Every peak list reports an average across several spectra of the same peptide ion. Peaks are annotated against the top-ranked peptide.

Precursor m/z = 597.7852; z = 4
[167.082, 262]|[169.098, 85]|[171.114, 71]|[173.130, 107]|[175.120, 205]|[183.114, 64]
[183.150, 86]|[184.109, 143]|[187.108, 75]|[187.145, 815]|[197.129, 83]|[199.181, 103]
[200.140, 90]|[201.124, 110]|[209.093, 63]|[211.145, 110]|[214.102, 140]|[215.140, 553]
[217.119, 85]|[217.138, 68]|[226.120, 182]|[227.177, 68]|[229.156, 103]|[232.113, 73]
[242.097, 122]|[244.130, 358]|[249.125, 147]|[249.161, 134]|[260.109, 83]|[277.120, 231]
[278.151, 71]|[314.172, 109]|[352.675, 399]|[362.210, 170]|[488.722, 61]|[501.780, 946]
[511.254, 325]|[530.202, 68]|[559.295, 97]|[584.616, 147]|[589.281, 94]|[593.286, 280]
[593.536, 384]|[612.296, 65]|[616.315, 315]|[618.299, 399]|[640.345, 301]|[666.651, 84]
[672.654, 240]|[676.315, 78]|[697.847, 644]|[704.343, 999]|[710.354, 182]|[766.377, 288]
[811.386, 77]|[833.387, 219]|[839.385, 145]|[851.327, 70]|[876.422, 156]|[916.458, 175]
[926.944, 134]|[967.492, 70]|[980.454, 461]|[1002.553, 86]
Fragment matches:
y1 +R	175.120
y9	1002.553
y9^2+	501.780
y10^2+ +D	559.295
y11^2+ +N	616.315
y12^2+ +Y	697.847
y13^2+ +H	766.377
y13^3+	511.254
y15^2+ +GY	876.422
y15^3+	584.616
y16^2+ +T	926.944
y16^3+	618.299
y17^3+ +Y	672.654
y18^3+ +L	710.354
b2 +QM	260.109
b2-H2O	242.097
b6-H2O	676.315
b7-H2O	839.385
b8-H2O^2+	488.722
a2	232.113
p-H2O^4+	593.286
p-NH3^4+	593.536
int(AV)	171.114
int(HYND)	530.202
Assignment: QMLYTGYHYNDGPSAVRYPR, 99%
Mods: none
Elemental formula: C107H154N30O31S
Calculated mass: 2387.1117 Da
Matched intensity: 42%
Source protein: 1-deoxy-D-xylulose-5-phosphate synthase (dxs, P77488)
Protein positions: 459-478
Protein's organism: Escherichia coli
Residues whose order the peaks leave open: Q1-M2, G6-Y7, G12-P19

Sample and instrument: Sample from Escherichia coli. Ions fragmented via HCD.